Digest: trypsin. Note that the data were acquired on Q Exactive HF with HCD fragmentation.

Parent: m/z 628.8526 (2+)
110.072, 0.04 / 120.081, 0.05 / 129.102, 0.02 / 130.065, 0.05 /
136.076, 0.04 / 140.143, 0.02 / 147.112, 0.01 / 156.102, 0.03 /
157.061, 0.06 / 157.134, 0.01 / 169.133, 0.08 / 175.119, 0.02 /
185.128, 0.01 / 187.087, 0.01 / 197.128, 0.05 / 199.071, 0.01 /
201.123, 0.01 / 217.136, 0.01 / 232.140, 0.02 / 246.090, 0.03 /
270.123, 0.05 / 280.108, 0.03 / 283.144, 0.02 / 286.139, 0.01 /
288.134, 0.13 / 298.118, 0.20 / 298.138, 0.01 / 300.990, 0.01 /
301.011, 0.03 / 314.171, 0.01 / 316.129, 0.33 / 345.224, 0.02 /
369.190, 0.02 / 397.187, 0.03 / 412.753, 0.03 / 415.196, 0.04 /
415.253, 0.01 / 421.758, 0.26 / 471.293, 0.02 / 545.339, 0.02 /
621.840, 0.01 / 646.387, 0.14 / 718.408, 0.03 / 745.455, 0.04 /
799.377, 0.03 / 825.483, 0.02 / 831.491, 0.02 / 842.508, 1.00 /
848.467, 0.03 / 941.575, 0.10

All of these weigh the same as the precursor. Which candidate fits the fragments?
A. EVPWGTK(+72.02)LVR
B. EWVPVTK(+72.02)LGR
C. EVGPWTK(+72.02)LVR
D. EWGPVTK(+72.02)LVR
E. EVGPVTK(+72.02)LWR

EWVPVTK(+72.02)LGR (B).

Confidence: highly likely
Matched peaks: 175.119 (y1+), 232.140 (y2+), 345.224 (y3+), 545.339 (y4+), 646.387 (y5+), 745.455 (y6+), 842.508 (y7+), 421.758 (y7++), 941.575 (y8+), 471.293 (y8++), 316.129 (b2+), 415.196 (b3+), 825.483 (y7-NH3+), 412.753 (y7-H2O++), 298.118 (b2-H2O+), 397.187 (b3-H2O+), 288.134 (a2+), 169.133 (internal VP-CO), 197.128 (internal VP), 201.123 (internal VT), 415.253 (internal TK(+72.02)L)